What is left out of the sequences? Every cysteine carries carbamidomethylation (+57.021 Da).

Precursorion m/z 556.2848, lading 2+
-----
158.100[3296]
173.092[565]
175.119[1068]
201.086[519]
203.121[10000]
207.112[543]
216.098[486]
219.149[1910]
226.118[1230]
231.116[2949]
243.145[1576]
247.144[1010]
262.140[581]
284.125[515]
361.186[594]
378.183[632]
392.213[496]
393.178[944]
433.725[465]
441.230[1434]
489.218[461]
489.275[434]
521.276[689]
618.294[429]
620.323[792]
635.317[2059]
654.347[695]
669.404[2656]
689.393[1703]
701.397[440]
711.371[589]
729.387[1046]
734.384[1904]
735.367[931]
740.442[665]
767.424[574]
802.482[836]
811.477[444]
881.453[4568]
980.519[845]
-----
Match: MVFVNKMDK
Reliability: 99%
Modified residues: none
Chemical formula: C49H82N12O13S2
Protein: Elongation factor G (fusA, Q5LMR4)
Matched peaks:
-----
158.100[3296] = n/a
173.092[565] = n/a
175.119[1068] = n/a
201.086[519] = n/a
203.121[10000] = a2
207.112[543] = n/a
216.098[486] = n/a
219.149[1910] = internal-VF-CO
226.118[1230] = n/a
231.116[2949] = b2
243.145[1576] = internal-NK
247.144[1010] = internal-VF
262.140[581] = y2
284.125[515] = n/a
361.186[594] = internal-FVN
378.183[632] = b3
392.213[496] = n/a
393.178[944] = y3
433.725[465] = n/a
441.230[1434] = y7^2+
489.218[461] = n/a
489.275[434] = n/a
521.276[689] = y4
618.294[429] = y5-NH3
620.323[792] = n/a
635.317[2059] = y5
654.347[695] = n/a
669.404[2656] = n/a
689.393[1703] = n/a
701.397[440] = n/a
711.371[589] = n/a
729.387[1046] = n/a
734.384[1904] = y6
735.367[931] = n/a
740.442[665] = n/a
767.424[574] = n/a
802.482[836] = n/a
811.477[444] = n/a
881.453[4568] = y7
980.519[845] = y8
-----

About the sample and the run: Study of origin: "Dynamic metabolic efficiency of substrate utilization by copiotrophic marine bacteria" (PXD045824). The study's record names Alteromonas macleodii and Ruegeria pomeroyi DSS-3. Recorded for this sample: strain: DSS-3; material: cells; medium: acetate. Digestion of the proteins employed trypsin. Data acquired on Orbitrap Fusion.